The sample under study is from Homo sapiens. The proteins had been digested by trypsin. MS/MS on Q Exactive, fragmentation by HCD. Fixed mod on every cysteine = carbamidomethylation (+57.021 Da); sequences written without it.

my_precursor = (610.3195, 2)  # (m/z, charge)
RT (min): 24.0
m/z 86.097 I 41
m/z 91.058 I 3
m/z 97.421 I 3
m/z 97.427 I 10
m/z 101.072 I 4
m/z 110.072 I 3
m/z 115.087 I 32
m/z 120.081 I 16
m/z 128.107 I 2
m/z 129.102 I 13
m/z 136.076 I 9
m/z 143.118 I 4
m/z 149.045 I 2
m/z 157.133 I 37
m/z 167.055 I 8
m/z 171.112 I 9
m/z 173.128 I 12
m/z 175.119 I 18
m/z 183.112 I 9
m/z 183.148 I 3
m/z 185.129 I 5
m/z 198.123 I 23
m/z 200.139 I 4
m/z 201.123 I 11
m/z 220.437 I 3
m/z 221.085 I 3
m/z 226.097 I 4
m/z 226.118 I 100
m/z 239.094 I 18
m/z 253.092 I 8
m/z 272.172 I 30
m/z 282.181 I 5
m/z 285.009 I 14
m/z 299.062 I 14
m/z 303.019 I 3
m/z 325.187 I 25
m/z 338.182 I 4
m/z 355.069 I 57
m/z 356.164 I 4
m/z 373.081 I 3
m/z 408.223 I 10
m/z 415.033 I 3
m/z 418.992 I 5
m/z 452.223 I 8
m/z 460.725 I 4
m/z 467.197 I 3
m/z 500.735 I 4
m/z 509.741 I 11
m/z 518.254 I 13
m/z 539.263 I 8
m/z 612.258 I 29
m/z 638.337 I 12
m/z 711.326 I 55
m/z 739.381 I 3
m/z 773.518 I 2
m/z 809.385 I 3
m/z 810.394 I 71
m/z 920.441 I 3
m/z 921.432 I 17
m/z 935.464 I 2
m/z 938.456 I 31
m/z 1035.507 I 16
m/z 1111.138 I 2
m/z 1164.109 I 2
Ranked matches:
#1 ALPQVVCNYR (0.99)
Monoisotopic mass: 1218.6179 Da
Matched intensity: 59%
Specificity: one end was not made by the enzyme
Order not fixed by the main ion series: A1-L2
Matched peaks:
y1 175.119
y2 338.182
y3 452.223
y4 612.258
y5 711.326
y5++ 356.164
y6 810.394
y7 938.456
y8 1035.507
y8++ 518.254
b2 185.129
b3 282.181
y7-NH3 921.432
y8-NH3++ 509.741
a2 157.133
internal PQ-CO 198.123
internal PQ 226.118
internal PQV 325.187
immonium L/I 86.097
immonium Q 101.072
immonium Y 136.076